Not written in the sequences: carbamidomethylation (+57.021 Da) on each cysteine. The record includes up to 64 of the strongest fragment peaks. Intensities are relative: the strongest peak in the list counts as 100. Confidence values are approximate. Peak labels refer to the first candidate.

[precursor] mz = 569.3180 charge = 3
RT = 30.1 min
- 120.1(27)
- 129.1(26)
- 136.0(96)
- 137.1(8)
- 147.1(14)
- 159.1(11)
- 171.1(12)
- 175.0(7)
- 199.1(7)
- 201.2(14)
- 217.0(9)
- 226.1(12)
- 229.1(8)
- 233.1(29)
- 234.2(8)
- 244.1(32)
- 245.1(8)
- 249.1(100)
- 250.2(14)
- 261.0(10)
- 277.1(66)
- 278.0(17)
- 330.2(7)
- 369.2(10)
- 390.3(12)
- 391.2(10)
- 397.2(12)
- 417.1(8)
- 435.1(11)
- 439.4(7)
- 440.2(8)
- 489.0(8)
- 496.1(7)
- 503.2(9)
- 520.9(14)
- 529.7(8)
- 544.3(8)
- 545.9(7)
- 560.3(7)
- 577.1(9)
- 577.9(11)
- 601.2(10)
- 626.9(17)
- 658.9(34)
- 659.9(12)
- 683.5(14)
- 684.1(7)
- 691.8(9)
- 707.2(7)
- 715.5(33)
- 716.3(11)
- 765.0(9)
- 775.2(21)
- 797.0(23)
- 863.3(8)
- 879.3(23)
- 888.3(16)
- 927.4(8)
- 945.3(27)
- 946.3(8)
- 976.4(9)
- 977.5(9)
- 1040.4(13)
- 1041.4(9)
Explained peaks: 147.1 is y1 +K; 244.1 is y2 +P; 261.0 is y6+++; 927.4 is y7 +M[Oxidation]; 1040.4 is y8 +L; 520.9 is y8++; 658.9 is y10++ +YI; 715.5 is y11++ +I; 797.0 is y12++ +Y; 277.1 is b2 +IY; 129.1 is y1-H2O; 226.1 is y2-H2O; 249.1 is a2; 390.3 is b3 or b6++; 120.1 is imm(F); 136.0 is imm(Y); 1041.4 is y8 13C
Best hit: IYIYILM[Oxidation]FNKFPK - firm, 99%
Mods: oxidation on M7; Chemical formula: C86H128N16O18S; Error: +0.5 ppm; Share of listed intensity explained: 51%; From protein: Integrator complex subunit 10 (IntS10, Q9VZM7); Residues: 132-144; Taxon: Drosophila melanogaster; Order not fixed by the main ion series: Y4-I5, F8-F11

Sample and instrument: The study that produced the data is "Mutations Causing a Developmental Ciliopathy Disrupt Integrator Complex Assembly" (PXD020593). The study covers Drosophila melanogaster and Homo sapiens. Recorded for this sample: strain: S2. For digestion, trypsin was used. The data come from Orbitrap Fusion. MS2 resolution: low (0.5 m/z tolerance).